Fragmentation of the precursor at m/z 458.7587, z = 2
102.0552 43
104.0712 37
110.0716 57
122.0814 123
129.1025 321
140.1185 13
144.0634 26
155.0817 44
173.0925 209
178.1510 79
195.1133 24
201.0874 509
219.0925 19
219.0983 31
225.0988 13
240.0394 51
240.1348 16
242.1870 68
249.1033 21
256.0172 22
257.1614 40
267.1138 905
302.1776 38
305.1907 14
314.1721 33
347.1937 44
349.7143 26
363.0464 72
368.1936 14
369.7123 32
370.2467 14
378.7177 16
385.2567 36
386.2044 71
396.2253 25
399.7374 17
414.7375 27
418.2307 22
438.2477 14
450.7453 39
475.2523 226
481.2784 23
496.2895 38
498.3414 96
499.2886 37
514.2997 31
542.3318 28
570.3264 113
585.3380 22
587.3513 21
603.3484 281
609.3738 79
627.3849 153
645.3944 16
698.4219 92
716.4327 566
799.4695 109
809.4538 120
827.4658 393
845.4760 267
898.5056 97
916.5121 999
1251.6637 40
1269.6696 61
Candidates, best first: {"AELKGAKEA": "99%"}
Monoisotopic mass: 915.5025 Da | Bond coverage: 8 of 8 | Protein: Zinc finger protein 830 (ZNF830, Q96NB3) | Species: Homo sapiens | Neutral mass: 915.503 Da | Residues whose order the peaks leave open: none
Annotation: {"precursor": 916.5121, "y(7)": 716.4327, "b(2)": 201.0874, "b(8)": 827.4658, "y(6)": 603.3484, "y(8)": 845.4760, "y(5)": 475.2523, "a(2)": 173.0925, "b(8)-H2O": 809.4538, "b(6)": 570.3264, "a(8)": 799.4695, "b(7)": 698.4219, "internal GAKE": 386.2044, "internal LK": 242.1870, "y(3)": 347.1937, "imm(E)": 102.0552, "internal KGA": 257.1614, "y(6)++": 302.1776, "b(5)": 499.2886, "internal KGAK": 385.2567, "b(3)": 314.1721, "y(2)": 219.0983, "a(6)": 542.3318, "b(7)++": 349.7143, "b(5)-H2O": 481.2784, "y(4)": 418.2307, "y(6)-H2O": 585.3380, "internal LKGA": 370.2467}

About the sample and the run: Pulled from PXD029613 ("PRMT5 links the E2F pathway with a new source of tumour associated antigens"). Source organism: Homo sapiens. The sample: strain: HCT116; material: colon cancer cells. The peptides went into the measurement without being digested by a protease. Note that the instrument was Orbitrap Fusion Lumos.